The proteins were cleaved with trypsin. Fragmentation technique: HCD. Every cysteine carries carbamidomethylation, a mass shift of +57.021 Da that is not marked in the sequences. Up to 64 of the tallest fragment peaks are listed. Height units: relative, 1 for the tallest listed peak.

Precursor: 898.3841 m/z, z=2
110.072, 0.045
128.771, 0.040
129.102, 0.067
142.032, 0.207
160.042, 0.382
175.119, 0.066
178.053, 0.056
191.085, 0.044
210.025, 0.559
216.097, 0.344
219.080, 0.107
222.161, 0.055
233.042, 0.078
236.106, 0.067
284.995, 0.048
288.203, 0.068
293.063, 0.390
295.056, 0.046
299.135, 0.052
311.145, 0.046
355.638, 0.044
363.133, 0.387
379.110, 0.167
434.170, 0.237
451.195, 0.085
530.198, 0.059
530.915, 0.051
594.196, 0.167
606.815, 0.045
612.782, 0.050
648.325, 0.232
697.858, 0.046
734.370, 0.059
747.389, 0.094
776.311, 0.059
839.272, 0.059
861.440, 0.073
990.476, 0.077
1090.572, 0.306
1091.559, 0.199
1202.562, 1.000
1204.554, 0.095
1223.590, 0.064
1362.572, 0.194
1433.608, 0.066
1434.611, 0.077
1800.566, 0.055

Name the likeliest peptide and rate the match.
SQM[+15.9949]ACPDENVSSGELR
Assignment confidence: confident, 99%

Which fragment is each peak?
y1 = 175.12, y2 = 288.20, y6 = 648.33, y7 = 747.39, y8 = 861.44, y9 = 990.48, y11 = 1202.56, y12 = 1362.57, y13 = 1433.61, b2 = 216.10, b3 = 363.13, b4 = 434.17, b5 = 594.20, b3-64 = 299.14, b5-64 = 530.20, int. M[+15.9949]A-28 = 191.09, int. M[+15.9949]A = 219.08, int. M[+15.9949]AC = 379.11, y13 isotope = 1434.61

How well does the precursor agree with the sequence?
Error +1.3 ppm vs. calculated m/z 898.3829.